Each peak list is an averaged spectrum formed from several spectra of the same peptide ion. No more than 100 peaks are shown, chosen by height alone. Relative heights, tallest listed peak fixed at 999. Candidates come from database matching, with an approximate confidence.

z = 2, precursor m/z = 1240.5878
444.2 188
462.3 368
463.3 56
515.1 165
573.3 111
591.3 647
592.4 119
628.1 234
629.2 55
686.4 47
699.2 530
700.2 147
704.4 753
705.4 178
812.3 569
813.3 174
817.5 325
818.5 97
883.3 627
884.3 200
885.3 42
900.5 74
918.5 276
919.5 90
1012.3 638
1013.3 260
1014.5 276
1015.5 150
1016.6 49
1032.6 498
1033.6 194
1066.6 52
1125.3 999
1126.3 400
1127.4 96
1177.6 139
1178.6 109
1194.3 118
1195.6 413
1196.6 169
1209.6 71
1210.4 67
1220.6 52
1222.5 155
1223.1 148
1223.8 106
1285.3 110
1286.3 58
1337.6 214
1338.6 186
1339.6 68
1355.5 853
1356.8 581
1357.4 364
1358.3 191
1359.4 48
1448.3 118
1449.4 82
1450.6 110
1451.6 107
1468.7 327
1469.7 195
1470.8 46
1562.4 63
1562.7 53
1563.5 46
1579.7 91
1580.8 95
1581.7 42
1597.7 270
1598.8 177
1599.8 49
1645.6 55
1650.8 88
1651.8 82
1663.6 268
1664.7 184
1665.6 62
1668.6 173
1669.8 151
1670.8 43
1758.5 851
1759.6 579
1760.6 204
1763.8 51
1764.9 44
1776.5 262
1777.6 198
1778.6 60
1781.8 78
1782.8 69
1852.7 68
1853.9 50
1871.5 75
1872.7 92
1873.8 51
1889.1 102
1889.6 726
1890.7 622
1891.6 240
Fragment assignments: 462.3 -> y4 | 591.3 -> y5 +E | 704.4 -> y6 +L | 817.5 -> y7 +L | 918.5 -> y8 +T | 1032.6 -> y9 +N | 1195.6 -> y10 +Y | 1355.5 -> y11 +C[+57.0215] | 1468.7 -> y12 +L | 1597.7 -> y13 +E | 1668.6 -> y14 +A | 1781.8 -> y15 +L | 1852.7 -> y16 +A | 515.1 -> b5 | 628.1 -> b6 +L | 699.2 -> b7 +A | 812.3 -> b8 +L | 883.3 -> b9 +A | 1012.3 -> b10 +E | 1125.3 -> b11 +L | 1562.7 -> b14 +C[+57.0215]YN | 1663.6 -> b15 +T | 1889.6 -> b17 +LL | 686.4 -> y6-H2O | 900.5 -> y8-H2O | 1014.5 -> y9-H2O | 1177.6 -> y10-H2O | 1337.6 -> y11-H2O | 1450.6 -> y12-H2O | 1579.7 -> y13-H2O | 1650.8 -> y14-H2O | 1763.8 -> y15-H2O | 1645.6 -> b15-H2O | 444.2 -> b4 or y4-H2O | 463.3 -> y4 iso1 | 592.4 -> y5 iso1 | 629.2 -> b6 iso1 | 700.2 -> b7 iso1 | 705.4 -> y6 iso1 | 813.3 -> b8 iso1 | 818.5 -> y7 iso1 | 884.3 -> b9 iso1 | 919.5 -> y8 iso1 | 1013.3 -> b10 iso1 | 1015.5 -> y9-H2O iso1 | 1033.6 -> y9 iso1 | 1126.3 -> b11 iso1 | 1178.6 -> y10-H2O iso1 | 1196.6 -> y10 iso1 | 1338.6 -> y11-H2O iso1 | 1451.6 -> y12-H2O iso1 | 1469.7 -> y12 iso1 | 1563.5 -> b14 iso1 | 1580.8 -> y13-H2O iso1 | 1598.8 -> y13 iso1 | 1651.8 -> y14-H2O iso1 | 1664.7 -> b15 iso1 | 1782.8 -> y15 iso1 | 1890.7 -> b17 iso1
First choice: C[+39.9949]TQAALALAELC[+57.0215]YNTLLEEGEK
Estimated probability: 99%
Close rivals: nothing close
Mods: cyclised carbamidomethylation on C1 and carbamidomethylation on C12; Cleavages seen: 14 of 21; Protein match: Glycerol dehydrogenase (gldA, P0A9S5); Taxon: Escherichia coli

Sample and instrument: The sample under study is from Escherichia coli. The fragmentation method was CID. Expect fragment mass errors of up to 0.5 m/z.